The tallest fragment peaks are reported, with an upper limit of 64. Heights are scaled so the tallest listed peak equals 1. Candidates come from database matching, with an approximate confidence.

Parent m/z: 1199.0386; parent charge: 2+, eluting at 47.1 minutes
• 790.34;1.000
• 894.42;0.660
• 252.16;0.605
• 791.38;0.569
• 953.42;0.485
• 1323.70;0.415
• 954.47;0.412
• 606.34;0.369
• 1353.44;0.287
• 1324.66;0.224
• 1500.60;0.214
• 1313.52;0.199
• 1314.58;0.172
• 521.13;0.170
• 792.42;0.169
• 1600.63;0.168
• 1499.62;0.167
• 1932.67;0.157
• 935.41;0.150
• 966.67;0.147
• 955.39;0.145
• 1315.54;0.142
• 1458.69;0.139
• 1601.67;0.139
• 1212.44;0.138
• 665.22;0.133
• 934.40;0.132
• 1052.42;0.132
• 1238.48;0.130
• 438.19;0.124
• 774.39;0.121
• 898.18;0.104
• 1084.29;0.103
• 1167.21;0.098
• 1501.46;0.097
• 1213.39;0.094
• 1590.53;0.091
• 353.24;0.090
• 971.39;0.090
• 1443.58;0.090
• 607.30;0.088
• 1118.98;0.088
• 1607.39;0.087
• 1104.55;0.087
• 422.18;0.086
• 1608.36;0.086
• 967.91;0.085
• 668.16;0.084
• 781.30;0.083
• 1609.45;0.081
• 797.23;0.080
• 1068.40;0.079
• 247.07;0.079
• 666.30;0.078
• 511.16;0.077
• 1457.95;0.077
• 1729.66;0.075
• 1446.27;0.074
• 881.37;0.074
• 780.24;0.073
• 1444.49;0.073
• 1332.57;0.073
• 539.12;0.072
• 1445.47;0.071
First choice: VFC[Carbamidomethyl]NM[Oxidation]ETGETC[Carbamidomethyl]VYPSPASVPK[Label:13C(6)15N(2)] (near certain, 99%)
Modified residues: carbamidomethylation on C3, oxidation on M5, carbamidomethylation on C11 and a heavy SILAC label on K21
Molecular formula: C96[13C]6H157N23[15N]2O35S3
Calculated monoisotopic mass: 2396.0578 Da
Mass error: +2.0 ppm
Matched intensity: 53%
Bond coverage: 13 of 20
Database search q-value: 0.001
Order taken from the database: V1-F2, C3-N4, G8-E9, P14-S15, P16-A17, S18-V19, P20-K21
Fragment ions:
• 790.34;1.000 <y8>
• 894.42;0.660 <?>
• 252.16;0.605 <y2>
• 791.38;0.569 <y8 isotope>
• 953.42;0.485 <y9>
• 1323.70;0.415 <?>
• 954.47;0.412 <?>
• 606.34;0.369 <y6>
• 1353.44;0.287 <?>
• 1324.66;0.224 <?>
• 1500.60;0.214 <?>
• 1313.52;0.199 <y12>
• 1314.58;0.172 <y12 isotope>
• 521.13;0.170 <b4>
• 792.42;0.169 <?>
• 1600.63;0.168 <y15>
• 1499.62;0.167 <y14>
• 1932.67;0.157 <?>
• 935.41;0.150 <y9-H2O>
• 966.67;0.147 <?>
• 955.39;0.145 <?>
• 1315.54;0.142 <?>
• 1458.69;0.139 <?>
• 1601.67;0.139 <y15 isotope>
• 1212.44;0.138 <y11>
• 665.22;0.133 <?>
• 934.40;0.132 <?>
• 1052.42;0.132 <y10>
• 1238.48;0.130 <?>
• 438.19;0.124 <y4>
• 774.39;0.121 <?>
• 898.18;0.104 <b7>
• 1084.29;0.103 <b9>
• 1167.21;0.098 <b10-H2O>
• 1501.46;0.097 <?>
• 1213.39;0.094 <y11 isotope>
• 1590.53;0.091 <b13-NH3>
• 353.24;0.090 <?>
• 971.39;0.090 <?>
• 1443.58;0.090 <?>
• 607.30;0.088 <y6 isotope>
• 1118.98;0.088 <?>
• 1607.39;0.087 <b13>
• 1104.55;0.087 <?>
• 422.18;0.086 <?>
• 1608.36;0.086 <b13 isotope>
• 967.91;0.085 <?>
• 668.16;0.084 <b5>
• 781.30;0.083 <?>
• 1609.45;0.081 <?>
• 797.23;0.080 <b6>
• 1068.40;0.079 <?>
• 247.07;0.079 <b2>
• 666.30;0.078 <?>
• 511.16;0.077 <?>
• 1457.95;0.077 <?>
• 1729.66;0.075 <y16>
• 1446.27;0.074 <?>
• 881.37;0.074 <b7-NH3>
• 780.24;0.073 <b6-NH3>
• 1444.49;0.073 <?>
• 1332.57;0.073 <?>
• 539.12;0.072 <?>
• 1445.47;0.071 <?>

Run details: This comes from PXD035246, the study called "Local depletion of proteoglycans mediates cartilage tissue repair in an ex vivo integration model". Organism: Sus scrofa domesticus. Conditions of this sample: material: articular cartilage explant; medium: SILAC DMEM with 10% dialyzed FBS, heavy arginine and lysine. The digesting enzyme was trypsin. Fragmentation: HCD; instrument: Orbitrap Fusion Lumos. Fragment m/z values are accurate only to about 0.5.